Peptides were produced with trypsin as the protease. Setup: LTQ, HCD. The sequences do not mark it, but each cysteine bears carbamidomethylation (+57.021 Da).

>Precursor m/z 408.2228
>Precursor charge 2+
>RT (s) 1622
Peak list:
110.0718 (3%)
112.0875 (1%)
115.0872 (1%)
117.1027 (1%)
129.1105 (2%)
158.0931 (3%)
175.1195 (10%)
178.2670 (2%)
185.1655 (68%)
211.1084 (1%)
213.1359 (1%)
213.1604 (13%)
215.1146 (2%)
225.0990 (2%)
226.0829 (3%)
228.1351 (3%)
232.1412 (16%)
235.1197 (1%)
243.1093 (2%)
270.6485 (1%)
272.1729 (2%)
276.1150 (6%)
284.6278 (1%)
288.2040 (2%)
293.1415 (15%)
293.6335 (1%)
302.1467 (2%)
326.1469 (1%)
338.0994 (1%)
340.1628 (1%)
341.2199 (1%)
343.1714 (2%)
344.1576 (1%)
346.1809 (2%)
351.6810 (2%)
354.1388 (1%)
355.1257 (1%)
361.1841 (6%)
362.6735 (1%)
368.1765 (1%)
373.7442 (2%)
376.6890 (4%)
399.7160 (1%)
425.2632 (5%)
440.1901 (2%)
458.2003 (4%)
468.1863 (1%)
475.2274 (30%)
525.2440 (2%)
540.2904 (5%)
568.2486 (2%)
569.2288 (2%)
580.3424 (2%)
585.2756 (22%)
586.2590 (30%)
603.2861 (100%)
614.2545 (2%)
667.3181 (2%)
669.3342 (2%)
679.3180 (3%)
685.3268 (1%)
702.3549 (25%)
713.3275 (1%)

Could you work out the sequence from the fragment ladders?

In neutral form, the 2+ precursor at m/z 408.2228 has a mass of 814.431 Da.

For the y series, read from the C-terminus and start from water plus a proton (19.018):
y1 175.1195: +156.1017 = R
y2 232.1412: +57.0217 = G
y3 361.1841: +129.0429 = E
y4 475.2274: +114.0433 = N
y5 603.2861: +128.0587 = Q
y6 702.3549: +99.0688 = V
Step from the last y ion to MH+: 113.08 = L/I

Stepping through the b ions from the N-terminus, beginning from a proton (1.007):
b2 213.1604: +212.1531 = tentatively L/I + V, order unknown
b3 341.2199: +128.0595 = Q

Result: LVQNEGR, 814.430 Da (calculated). The steps do not tell L from I, so the letters chosen there are not shown by the ladders.

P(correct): 99%
Matched peaks:
112.0875 R-NH3 immonium
158.0931 y1-NH3
175.1195 y1
185.1655 a2
213.1604 b2
215.1146 y2-NH3
228.1351 internal VQ
232.1412 y2
243.1093 internal QN
293.1415 y5-H2O++
293.6335 y5-NH3++
302.1467 y5++
341.2199 b3
343.1714 y3-H2O
344.1576 y3-NH3
351.6810 y6++
361.1841 y3
458.2003 y4-NH3
475.2274 y4
585.2756 y5-H2O
586.2590 y5-NH3
603.2861 y5
685.3268 y6-NH3
702.3549 y6